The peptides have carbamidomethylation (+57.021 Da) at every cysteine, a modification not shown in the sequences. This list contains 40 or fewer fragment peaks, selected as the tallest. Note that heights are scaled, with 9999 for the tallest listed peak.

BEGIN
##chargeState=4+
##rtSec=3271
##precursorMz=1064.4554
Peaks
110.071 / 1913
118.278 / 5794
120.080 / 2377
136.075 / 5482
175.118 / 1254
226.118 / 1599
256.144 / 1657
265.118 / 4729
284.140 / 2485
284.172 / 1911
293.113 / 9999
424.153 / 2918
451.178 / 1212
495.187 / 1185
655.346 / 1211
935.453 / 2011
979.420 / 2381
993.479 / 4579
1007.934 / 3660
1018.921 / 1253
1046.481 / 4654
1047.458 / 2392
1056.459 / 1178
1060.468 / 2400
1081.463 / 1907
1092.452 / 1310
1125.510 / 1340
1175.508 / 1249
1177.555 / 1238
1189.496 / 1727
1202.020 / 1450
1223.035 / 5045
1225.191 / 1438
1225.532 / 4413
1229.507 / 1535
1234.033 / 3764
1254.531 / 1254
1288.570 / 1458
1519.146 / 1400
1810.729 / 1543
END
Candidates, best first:
- YEMASPYTFQGEQQQPWFGPGQEEEVEEEM[+15.9949]SGQVHK and a sodium ion in place of a proton (+21.982 Da), position not fixed by the fragments: 0.40
Observed mass: 4253.792 Da
Fragment matches: 284.17 is y2 | 655.35 is y6 | 1060.47 is y9 | 1189.50 is y10 | 1288.57 is y11 | 979.42 is y17^2 | 1007.93 is y18^2 | 1081.46 is y19^2 | 1223.04 is y21^2 | 1519.15 is y26^2 | 1225.19 is y31^3 | 293.11 is b2 | 424.15 is b3 | 495.19 is b4 | 1810.73 is b15 | 1125.51 is y10-64 | 265.12 is a2 | 226.12 is internal QP | 256.14 is internal PW-28 | 284.14 is internal PW | 110.07 is H immonium | 120.08 is F immonium | 136.08 is Y immonium | 1225.53 is y31^3 M+1

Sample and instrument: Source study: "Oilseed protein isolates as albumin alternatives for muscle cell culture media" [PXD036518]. The peptides result from digestion with trypsin. The instrument in this experiment was Orbitrap Exploris 480; ions were fragmented by HCD.